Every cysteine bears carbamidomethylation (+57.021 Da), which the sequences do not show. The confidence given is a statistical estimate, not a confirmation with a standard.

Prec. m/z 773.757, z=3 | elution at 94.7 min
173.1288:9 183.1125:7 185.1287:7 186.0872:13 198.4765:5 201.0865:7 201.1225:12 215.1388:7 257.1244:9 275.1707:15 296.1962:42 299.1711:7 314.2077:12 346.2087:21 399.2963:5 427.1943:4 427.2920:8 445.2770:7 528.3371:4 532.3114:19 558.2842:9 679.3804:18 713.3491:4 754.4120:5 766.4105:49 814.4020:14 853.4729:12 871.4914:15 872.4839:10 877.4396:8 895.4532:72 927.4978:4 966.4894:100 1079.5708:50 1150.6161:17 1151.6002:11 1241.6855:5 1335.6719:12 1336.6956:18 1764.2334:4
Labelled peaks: y3 = 275.1707; y4 = 346.2087; y5 = 445.2770; y6 = 532.3114; y7 = 679.3804; y8 = 766.4105; y9 = 895.4532; y10 = 966.4894; y11 = 1079.5708; y12 = 1150.6161; y14 = 1335.6719; b2 = 201.1225; b3 = 314.2077; b4 = 427.2920; b5 = 528.3371; b10 = 871.4914; y9-H2O = 877.4396; b2-H2O = 183.1125; b3-H2O = 296.1962; b10-H2O = 853.4729; a2 = 173.1288; a4 = 399.2963; internal AI = 185.1287; internal GQ = 186.0872; internal AE = 201.0865; internal TI = 215.1388; internal GQA = 257.1244; internal IGQ = 299.1711
Suggested sequence: VTIITGSAGAIGQALAESFSVAGAK (very high, 99%)
Formula: C102H171N27O34; Calculated mass: 2318.2482 Da; Matched intensity: 86%; Cleavages seen: 16 of 24; Protein match: Ketoreductase domain-containing protein (SMACR_07442, A0A8S8ZNJ4); Location: 42-66; Measured neutral mass: 2318.249 Da; Order not shown by the fragments: V1-T2, G6-A10, G12-Q13, G23-K25

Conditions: The sample was taken from Sordaria macrospora. Experimental condition: strain: R19027 (wild type); genotype: wild type; genome: PRJNA391581; material: mycelium; time: 7 days; medium: BMM liquid medium; method: trypsin digestion, pH 8. Proteins were subjected to digestion with trypsin.